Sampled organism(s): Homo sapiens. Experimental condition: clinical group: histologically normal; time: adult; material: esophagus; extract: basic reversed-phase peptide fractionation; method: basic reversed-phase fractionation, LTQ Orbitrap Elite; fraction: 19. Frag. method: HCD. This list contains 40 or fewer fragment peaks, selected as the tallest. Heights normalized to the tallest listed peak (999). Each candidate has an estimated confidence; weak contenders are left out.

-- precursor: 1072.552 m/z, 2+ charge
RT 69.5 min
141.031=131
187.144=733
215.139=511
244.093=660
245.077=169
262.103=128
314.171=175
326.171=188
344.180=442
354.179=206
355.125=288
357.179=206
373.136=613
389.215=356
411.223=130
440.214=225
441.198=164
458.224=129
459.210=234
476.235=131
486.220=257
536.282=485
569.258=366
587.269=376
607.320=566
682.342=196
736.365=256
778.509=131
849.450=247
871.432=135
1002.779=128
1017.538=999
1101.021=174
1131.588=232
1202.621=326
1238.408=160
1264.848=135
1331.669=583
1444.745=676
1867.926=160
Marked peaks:
389.215 y4
536.282 y5
607.320 y6
736.365 y7
849.450 y8
1017.538 y10
1131.588 y11
1202.621 y12
1331.669 y13
1444.745 y14
215.139 b2
344.180 b3
459.210 b4
587.269 b5
326.171 b3-H2O
441.198 b4-H2O
569.258 b5-H2O
682.342 b6-H2O
187.144 a2
244.093 internal-DQ
245.077 internal-ED
314.171 internal-IQ[Deamidated]A
354.179 internal-ANPA
355.125 internal-EDQ-H2O
357.179 internal-DQI
373.136 internal-EDQ
411.223 internal-PALE
486.220 internal-LEDQ
Peptide: TLEDQIIQ[Deamidated]ANPALEAFGNAK
Certainty: 0.99
Modified residues: deamidation on Q8
Intensity explained: 86%
Bonds covered: 14 of 19
Neutral mass: 2143.089 Da
Residues the ladder does not order: T1-L2, P11-A12, G17-K20